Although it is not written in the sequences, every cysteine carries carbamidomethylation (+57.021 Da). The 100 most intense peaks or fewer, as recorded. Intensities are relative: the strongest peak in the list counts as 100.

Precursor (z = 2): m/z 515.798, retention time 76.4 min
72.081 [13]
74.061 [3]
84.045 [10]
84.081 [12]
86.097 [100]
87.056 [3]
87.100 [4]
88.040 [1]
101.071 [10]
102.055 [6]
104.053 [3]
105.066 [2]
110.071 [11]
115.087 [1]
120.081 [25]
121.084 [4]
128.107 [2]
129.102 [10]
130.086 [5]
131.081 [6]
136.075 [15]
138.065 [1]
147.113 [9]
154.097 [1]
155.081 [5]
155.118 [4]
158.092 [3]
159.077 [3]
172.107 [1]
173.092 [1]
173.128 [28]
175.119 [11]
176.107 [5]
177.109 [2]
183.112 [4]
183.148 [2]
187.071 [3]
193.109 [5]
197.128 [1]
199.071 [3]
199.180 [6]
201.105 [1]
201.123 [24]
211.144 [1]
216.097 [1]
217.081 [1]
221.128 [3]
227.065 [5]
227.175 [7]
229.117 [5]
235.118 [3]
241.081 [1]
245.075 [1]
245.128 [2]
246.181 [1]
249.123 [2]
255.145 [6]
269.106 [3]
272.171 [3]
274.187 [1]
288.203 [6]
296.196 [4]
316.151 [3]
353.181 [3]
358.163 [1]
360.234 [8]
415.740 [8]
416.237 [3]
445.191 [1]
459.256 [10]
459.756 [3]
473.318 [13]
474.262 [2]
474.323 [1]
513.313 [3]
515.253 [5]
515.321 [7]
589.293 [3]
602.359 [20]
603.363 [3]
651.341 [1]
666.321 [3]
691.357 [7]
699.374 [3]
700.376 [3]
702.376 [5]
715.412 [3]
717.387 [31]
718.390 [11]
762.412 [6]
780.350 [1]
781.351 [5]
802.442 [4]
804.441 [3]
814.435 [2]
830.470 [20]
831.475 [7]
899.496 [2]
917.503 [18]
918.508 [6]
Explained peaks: y1 +K (147.113); y3 +GR (360.234); y4 +L (473.318); y5 +E (602.359); y6 +D (717.387); y7 +L (830.470); y7 2+ (415.740); y8 +S (917.503); y8 2+ (459.256); b2 +LS (201.123); y1-H2O (129.102); y1-NH3 (130.086); y6-H2O (699.374); y8-H2O (899.496); b2-H2O (183.112); b3-H2O (296.196); a2 (173.128); internal-DE-CO (217.081); internal-DE-H2O (227.065); internal-LD (229.117); internal-DE (245.075); internal-SLD (316.151); internal-LDE (358.163); internal-SLDE (445.191); imm E-H2O (84.045); imm K-NH3 (84.081); imm L/I (86.097); imm D (88.040); imm E (102.055); imm L/I 13C (87.100); y8 2+ 13C (459.756); y4 13C (474.323); y5 13C (603.363); y6 13C (718.390); y7 13C (831.475); y8 13C (918.508)
Candidate: LSLDELGRK (near certain)
Formula: C44H79N13O15 | Explained intensity: 60% | Bonds covered: 7 of 8 | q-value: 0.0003 | Taxon: Mus musculus

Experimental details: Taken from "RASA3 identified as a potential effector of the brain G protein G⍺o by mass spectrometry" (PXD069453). Material from Mus musculus was analysed. Experimental condition: material: whole brain lysate immunoprecipitate; treatment: anti-Gαo IP, GDP; dose: 100 µM nucleotide; extract: gel plug in-gel tryptic digest. The protease used was trypsin. Note that the instrument was Q Exactive Plus.